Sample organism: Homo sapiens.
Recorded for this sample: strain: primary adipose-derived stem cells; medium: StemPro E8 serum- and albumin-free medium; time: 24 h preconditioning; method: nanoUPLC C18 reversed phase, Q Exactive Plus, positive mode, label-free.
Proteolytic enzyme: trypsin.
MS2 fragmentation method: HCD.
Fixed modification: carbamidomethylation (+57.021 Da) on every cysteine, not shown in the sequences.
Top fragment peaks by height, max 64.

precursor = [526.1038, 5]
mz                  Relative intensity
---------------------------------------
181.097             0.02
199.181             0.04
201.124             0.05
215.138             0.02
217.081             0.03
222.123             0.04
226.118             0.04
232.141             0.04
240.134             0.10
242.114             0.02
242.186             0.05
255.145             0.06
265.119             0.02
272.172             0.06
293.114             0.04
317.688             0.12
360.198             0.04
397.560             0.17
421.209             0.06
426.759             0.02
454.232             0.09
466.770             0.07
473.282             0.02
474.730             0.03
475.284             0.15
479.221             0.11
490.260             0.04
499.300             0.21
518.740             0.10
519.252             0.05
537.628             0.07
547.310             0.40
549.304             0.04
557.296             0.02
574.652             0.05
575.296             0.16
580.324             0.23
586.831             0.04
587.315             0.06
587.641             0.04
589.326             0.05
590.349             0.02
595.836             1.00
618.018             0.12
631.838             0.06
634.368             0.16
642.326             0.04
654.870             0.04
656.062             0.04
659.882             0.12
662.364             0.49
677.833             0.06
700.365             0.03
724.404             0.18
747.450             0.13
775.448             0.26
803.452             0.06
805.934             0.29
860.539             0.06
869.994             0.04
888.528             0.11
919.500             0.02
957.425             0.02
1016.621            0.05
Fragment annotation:
ion	m/z
y2	272.172
y7++	426.759
y8++	475.284
y10++	547.310
y11++	595.836
y11+++	397.560
y12++	659.882
y13++	724.404
y14++	805.934
y14+++	537.628
y15++	869.994
y15+++	580.324
y16+++	618.018
b5	499.300
b6	662.364
b7	775.448
b8	888.528
b9	1016.621
b10++	590.349
b11++	654.870
y2-NH3	255.145
y8-NH3++	466.770
y11-H2O++	586.831
y11-NH3++	587.315
a6	634.368
a7	747.450
a8	860.539
int. IT	215.138
int. PGS	242.114
int. IK	242.186
int. YE-CO	265.119
int. YE	293.114
int. KYE	421.209
int. KYEK	549.304
Best candidate: ARITGYIIKYEKPGSPPREVVPR
Match probability: 0.99
PTMs: none | Molecular formula: C120H196N34O32 | Monoisotopic mass: 2625.4755 Da | Precursor mass error: +2.7 ppm | Explained intensity: 75% | Cleavages seen: 12 of 22 | From protein: Fibronectin (FN1, P02751) | Residues: 2019-2041 | Neutral mass: 2625.483 Da | Residues whose order the peaks leave open: A1-G5, G14-S15, P17-V21, P22-R23